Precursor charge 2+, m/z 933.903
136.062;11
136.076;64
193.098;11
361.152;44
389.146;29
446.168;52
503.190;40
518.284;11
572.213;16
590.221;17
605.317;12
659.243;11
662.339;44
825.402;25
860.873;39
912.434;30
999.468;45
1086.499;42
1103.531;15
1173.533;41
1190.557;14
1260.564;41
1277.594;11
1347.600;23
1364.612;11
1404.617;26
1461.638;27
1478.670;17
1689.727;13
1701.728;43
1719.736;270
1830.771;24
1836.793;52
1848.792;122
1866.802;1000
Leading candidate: [Gln->pyro-Glu]-QGGYGGSSSSSSYGSGRRF (highly likely)
Mods: cyclisation to pyroglutamate on the N-terminus
Share of listed intensity explained: 76%
Backbone bonds with an ion: 7 of 18
What each peak is: 136.08 imm(Y) | 361.15 a4 | 389.15 b4 | 446.17 b5 | 503.19 b6 | 518.28 y4-NH3 | 572.21 b7-H2O | 590.22 b7 | 605.32 y5-NH3 | 659.24 b8-H2O | 662.34 y6-NH3 | 825.40 y7-NH3 | 912.43 y8-NH3 | 999.47 y9-NH3 | 1086.50 y10-NH3 | 1103.53 y10 | 1173.53 y11-NH3 | 1190.56 y11 | 1260.56 y12-NH3 | 1277.59 y12 | 1347.60 y13-NH3 | 1364.61 y13 | 1404.62 y14-NH3 | 1461.64 y15-NH3 | 1478.67 y15 | 1701.73 b18 | 1866.80 precursor

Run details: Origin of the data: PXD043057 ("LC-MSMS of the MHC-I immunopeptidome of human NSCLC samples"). Organism: Homo sapiens. Sample details: material: lung tumor tissue; clinical group: non-small cell lung carcinoma; extract: MHC class I immunoprecipitation (W6/32), eluted peptides. Sample preparation did not include digestion with a protease. Spectra were acquired on orbitrap.